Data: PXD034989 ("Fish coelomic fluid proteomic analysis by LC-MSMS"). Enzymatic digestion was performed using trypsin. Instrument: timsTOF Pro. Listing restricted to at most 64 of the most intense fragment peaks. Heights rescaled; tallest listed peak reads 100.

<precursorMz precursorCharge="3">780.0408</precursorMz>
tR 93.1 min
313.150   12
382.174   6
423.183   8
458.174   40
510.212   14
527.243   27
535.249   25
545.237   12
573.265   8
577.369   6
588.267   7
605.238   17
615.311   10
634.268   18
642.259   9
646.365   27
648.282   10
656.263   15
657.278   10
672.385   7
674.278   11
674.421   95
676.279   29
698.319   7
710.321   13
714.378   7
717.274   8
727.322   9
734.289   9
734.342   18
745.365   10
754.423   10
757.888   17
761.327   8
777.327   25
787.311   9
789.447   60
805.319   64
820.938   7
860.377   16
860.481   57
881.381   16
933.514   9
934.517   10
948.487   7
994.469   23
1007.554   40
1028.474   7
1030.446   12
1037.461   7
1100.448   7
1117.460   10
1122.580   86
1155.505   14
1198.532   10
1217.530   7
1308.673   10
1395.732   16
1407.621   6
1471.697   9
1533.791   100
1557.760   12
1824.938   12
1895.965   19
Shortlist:
1. MYYFAEPQSVDFADPAFLVK, 0.99
Theoretical neutral mass: 2337.1028 Da
Share of listed intensity explained: 60%
Annotated peaks: y14 at 1533.79, y6 at 674.42, y10 at 1122.58, b6 at 805.32, y7 at 789.45, y8 at 860.48, y9 at 1007.55, b3 at 458.17, b5 at 676.28, int(PQSVD) at 527.24, a6 at 777.33, b4 at 605.24, int(YYFA) at 545.24, int(PQS) at 313.15, a5 at 648.28, b10-H2O at 1198.53, b9 at 1117.46, y12 at 1308.67, b6-H2O at 787.31, b9-NH3 at 1100.45, int(YFA) at 382.17, y5 at 577.37